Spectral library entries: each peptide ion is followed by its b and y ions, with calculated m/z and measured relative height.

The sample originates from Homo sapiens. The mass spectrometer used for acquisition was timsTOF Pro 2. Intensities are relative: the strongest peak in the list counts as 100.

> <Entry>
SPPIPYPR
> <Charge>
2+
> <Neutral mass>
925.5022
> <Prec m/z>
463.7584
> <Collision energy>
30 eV
ProductMz|intensity|Annotation
272.172|32.8|y2
282.145|17.9|b3
395.229|41.2|b4
435.235|27.7|y3
532.288|100.0|y4
645.372|41.5|y5
742.425|97.8|y6
752.398|40.3|b7

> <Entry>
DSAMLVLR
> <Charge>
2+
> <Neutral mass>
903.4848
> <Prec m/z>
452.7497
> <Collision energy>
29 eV
ProductMz|intensity|Annotation
288.203|100.0|y2
387.271|59.9|y3
405.144|80.9|b4
500.355|80.2|y4
631.396|97.0|y5
702.433|52.1|y6
789.465|64.6|y7

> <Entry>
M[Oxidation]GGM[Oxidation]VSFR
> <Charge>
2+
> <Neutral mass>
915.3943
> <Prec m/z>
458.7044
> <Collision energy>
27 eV
ProductMz|intensity|Annotation
262.086|28.7|b3
322.187|34.1|y2
409.219|100.0|y3
508.189|19.4|b5
508.288|47.2|y4
595.221|26.7|b6
655.323|22.4|y5
712.345|27.1|y6
769.366|32.8|y7

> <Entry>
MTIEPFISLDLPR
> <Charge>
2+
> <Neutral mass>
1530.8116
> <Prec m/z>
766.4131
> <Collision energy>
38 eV
ProductMz|intensity|Annotation
346.180|68.7|b3
475.222|37.3|b4
500.283|100.0|y4
572.275|30.3|b5
613.367|80.6|y5
700.399|67.2|y6
719.343|91.6|b6
813.483|78.1|y7
960.551|29.9|y8
1057.604|40.8|y9
1186.647|77.1|y10

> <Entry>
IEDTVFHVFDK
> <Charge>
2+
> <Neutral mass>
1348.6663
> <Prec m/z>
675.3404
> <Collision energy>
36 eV
ProductMz|intensity|Annotation
243.134|92.0|b2
262.140|67.3|y2
358.161|75.7|b3
409.208|70.1|y3
459.209|50.9|b4
508.277|55.6|y4
558.277|100.0|b5
645.336|27.1|y5
705.345|50.5|b6
792.404|76.6|y6
842.404|42.5|b7
891.472|35.5|y7
941.473|37.8|b8
992.520|70.1|y8
1107.547|91.6|y9
1203.568|36.9|b10
1236.589|31.3|y10

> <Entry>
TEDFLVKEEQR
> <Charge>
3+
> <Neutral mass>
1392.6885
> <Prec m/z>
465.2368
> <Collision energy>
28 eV
ProductMz|intensity|Annotation
303.178|52.7|y2
345.182|55.9|y5^2
346.124|18.4|b3
394.717|46.8|y6^2
432.220|35.8|y3
451.259|55.9|y7^2
524.793|56.4|y8^2
561.263|70.3|y4
582.306|73.0|y9^2
606.277|39.0|b5
646.828|100.0|y10^2
689.358|70.6|y5
788.426|80.8|y6
833.440|25.9|b7
901.510|25.4|y7
962.483|23.8|b8

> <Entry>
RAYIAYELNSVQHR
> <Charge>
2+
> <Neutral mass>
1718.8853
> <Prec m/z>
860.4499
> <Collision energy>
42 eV
ProductMz|intensity|Annotation
440.236|37.8|y3
504.293|100.0|b4
575.330|89.5|b5
738.393|47.2|b6
867.436|21.7|b7
980.520|35.0|b8
1408.722|74.5|b12

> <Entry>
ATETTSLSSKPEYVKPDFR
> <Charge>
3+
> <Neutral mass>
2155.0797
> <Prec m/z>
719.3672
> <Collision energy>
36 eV
ProductMz|intensity|Annotation
302.135|53.1|b3
322.187|56.6|y2
403.182|38.0|b4
462.751|79.8|y7^2
534.267|64.4|y4
575.798|51.6|y9^2
639.846|78.3|y10^2
662.362|31.8|y5
683.362|57.0|y11^2
726.878|20.2|y12^2
761.430|23.6|y6
783.420|86.4|y13^2
826.936|61.6|y14^2
877.460|53.9|y15^2
917.957|52.0|b17^2
927.983|100.0|y16^2
992.505|54.2|y17^2
1006.505|56.6|b10
1053.536|42.2|y8
1150.589|32.2|y9
1232.600|34.9|b12

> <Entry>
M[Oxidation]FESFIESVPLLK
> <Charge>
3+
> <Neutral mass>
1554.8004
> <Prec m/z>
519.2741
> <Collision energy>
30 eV
ProductMz|intensity|Annotation
295.111|88.8|b2
373.281|79.9|y3
424.154|53.3|b3
470.334|88.8|y4
511.186|82.9|b4
569.402|83.4|y5
656.434|100.0|y6
658.254|92.9|b5
771.338|69.2|b6
785.477|72.2|y7
898.561|59.2|y8